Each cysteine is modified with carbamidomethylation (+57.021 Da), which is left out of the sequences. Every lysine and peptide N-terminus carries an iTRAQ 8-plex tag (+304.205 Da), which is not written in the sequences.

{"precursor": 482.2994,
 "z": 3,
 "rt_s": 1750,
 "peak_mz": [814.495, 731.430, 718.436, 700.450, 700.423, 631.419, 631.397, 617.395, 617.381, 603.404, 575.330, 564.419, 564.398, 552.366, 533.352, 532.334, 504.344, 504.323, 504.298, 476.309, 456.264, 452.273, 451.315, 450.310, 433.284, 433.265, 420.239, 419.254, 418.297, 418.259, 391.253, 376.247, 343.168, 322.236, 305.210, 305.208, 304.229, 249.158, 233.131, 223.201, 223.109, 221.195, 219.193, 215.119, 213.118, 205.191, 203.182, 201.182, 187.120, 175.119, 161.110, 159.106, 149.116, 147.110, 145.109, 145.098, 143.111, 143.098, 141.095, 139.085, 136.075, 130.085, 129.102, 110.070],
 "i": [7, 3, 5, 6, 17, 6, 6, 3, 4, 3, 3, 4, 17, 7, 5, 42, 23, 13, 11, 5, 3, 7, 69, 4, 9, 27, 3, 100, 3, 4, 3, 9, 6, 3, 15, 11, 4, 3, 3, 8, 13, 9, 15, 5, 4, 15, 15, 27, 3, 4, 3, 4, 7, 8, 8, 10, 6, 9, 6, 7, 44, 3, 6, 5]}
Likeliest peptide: NLVSYLK
ID confidence: 99%
Mods: only the fixed ones
Calculated mass: 1443.8911 Da
Precursor error: -10.2 ppm
Matched intensity: 47%
Bond coverage: 6 of 6
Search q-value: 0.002
Organism: Felis catus
Neutral mass: 1443.876 Da
Labelled peaks:
- 136.075: imm. Y
- 305.210: whole tag
- 419.254: b1
- 451.315: y1
- 504.344: a2
- 532.334: b2
- 564.398: y2
- 603.404: a3
- 700.423: b4-H2O
- 718.436: b4
- 814.495: y4

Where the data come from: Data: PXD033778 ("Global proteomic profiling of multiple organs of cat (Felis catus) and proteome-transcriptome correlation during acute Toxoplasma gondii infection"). Taxonomy: Felis catus. Conditions of this sample: time: 7 days post-infection. Cleavage enzyme: trypsin. Instrument for these spectra: TripleTOF 5600.